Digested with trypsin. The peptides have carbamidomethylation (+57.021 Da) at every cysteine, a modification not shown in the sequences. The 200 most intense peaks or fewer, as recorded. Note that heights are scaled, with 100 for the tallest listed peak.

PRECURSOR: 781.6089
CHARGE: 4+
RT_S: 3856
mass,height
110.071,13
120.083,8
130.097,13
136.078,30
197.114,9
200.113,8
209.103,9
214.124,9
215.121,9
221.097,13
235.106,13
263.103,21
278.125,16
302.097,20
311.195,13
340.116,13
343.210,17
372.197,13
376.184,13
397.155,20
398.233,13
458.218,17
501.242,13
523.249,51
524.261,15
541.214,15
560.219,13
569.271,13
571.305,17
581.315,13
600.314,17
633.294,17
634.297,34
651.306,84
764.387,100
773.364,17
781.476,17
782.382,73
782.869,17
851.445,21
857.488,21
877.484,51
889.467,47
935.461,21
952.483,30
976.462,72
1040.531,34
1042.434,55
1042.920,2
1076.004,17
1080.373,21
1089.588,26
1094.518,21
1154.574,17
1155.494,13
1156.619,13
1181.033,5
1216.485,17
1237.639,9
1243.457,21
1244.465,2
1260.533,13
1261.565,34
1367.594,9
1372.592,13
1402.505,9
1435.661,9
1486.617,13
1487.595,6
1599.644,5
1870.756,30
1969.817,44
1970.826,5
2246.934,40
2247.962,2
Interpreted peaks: 523.249 [y5], 651.306 [y6], 764.387 [y7], 877.484 [y8], 1040.531 [y9], 1154.574 [y10], 263.103 [b2], 376.184 [b3], 1243.457 [b9], 1486.617 [b11], 1870.756 [b15], 1969.817 [b16], 1042.434 [b17²⁺], 2246.934 [b18], 633.294 [y6-H2O], 569.271 [y10-NH3²⁺], 235.106 [a2], 110.071 [immonium H], 524.261 [y5+i], 1042.920 [b17²⁺+i], 1244.465 [b9+i], 1970.826 [b16+i], 2247.962 [b18+i]
Sequences that fit:
  DFIMHCFEYKDPETGVNYLIQGMTSK (90%)
Formula: C139H207N33O43S3 | Monoisotopic mass: 3122.4188 Da | Precursor mass error: -3.9 ppm | Backbone bonds with an ion: 11 of 25 | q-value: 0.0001 | Observed mass: 3122.406 Da